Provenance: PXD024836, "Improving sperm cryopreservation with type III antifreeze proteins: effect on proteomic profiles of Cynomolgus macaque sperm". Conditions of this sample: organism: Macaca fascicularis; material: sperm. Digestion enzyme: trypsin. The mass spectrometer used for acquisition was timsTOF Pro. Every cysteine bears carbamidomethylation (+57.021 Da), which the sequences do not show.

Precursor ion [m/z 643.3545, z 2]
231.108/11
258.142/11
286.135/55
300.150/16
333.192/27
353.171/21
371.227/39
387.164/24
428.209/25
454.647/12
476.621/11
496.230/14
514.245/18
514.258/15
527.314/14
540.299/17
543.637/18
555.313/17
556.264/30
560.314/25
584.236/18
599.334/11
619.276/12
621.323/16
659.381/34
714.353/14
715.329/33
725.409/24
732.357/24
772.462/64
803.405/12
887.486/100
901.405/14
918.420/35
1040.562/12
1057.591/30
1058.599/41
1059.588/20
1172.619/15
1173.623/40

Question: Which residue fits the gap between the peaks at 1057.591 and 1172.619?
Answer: The interval measures 115.028 and matches aspartate (D), residue mass 115.027.

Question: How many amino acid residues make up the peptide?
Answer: Number of residues: 11.

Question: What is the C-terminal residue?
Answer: Lysine, symbol K.

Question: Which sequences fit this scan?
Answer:
* LDGLDLVNIWK: near certain

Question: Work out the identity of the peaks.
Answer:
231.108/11 ?
258.142/11 a3
286.135/55 b3
300.150/16 ?
333.192/27 y2
353.171/21 ?
371.227/39 ?
387.164/24 ?
428.209/25 ?
454.647/12 ?
476.621/11 ?
496.230/14 b5-H2O
514.245/18 b5
514.258/15 ?
527.314/14 ?
540.299/17 ?
543.637/18 ?
555.313/17 ?
556.264/30 ?
560.314/25 y4
584.236/18 ?
599.334/11 ?
619.276/12 ?
621.323/16 ?
659.381/34 y5
714.353/14 ?
715.329/33 ?
725.409/24 ?
732.357/24 ?
772.462/64 y6
803.405/12 ?
887.486/100 y7
901.405/14 ?
918.420/35 ?
1040.562/12 y9-NH3
1057.591/30 y9
1058.599/41 ?
1059.588/20 ?
1172.619/15 y10
1173.623/40 ?